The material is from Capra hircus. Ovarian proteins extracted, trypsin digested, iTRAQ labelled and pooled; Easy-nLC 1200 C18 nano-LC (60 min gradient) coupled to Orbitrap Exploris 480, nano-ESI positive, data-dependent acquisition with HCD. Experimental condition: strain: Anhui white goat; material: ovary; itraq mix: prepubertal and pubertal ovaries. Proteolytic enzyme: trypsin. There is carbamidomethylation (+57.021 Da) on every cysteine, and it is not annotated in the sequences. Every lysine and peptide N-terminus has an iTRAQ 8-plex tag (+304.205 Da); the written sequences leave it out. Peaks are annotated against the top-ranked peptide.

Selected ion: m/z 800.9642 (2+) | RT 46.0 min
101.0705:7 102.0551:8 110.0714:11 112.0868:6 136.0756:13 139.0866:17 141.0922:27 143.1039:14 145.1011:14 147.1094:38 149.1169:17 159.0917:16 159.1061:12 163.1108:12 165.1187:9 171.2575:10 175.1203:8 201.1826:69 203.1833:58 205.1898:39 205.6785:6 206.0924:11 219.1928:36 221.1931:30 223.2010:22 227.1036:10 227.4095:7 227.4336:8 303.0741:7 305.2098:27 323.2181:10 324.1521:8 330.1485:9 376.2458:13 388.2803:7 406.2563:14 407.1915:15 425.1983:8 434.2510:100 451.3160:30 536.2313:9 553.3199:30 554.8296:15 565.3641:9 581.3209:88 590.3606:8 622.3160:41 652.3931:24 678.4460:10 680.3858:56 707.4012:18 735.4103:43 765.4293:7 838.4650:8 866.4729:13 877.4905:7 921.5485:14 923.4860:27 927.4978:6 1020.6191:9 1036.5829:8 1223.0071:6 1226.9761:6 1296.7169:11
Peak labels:
imm. E: 102.0551
imm. W: 159.0917
a1+: 406.2563
b1+: 434.2510
y1+: 451.3160
a2+: 553.3199
y2+: 565.3641
b2+: 581.3209
a3+: 652.3931
y3+: 678.4460
b3+: 680.3858
b4+: 866.4729
y5+: 921.5485
b5+: 923.4860
y6+: 1020.6191
b6+: 1036.5829
Candidate sequences:
1. EFVWGLNK: confident, 99%
PTMs: only the fixed ones; Molecular formula: C62[13C]14H117N17[15N]2O18; Share of listed intensity explained: 36%; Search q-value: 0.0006; Observed mass: 1599.914 Da; Order taken from the database: none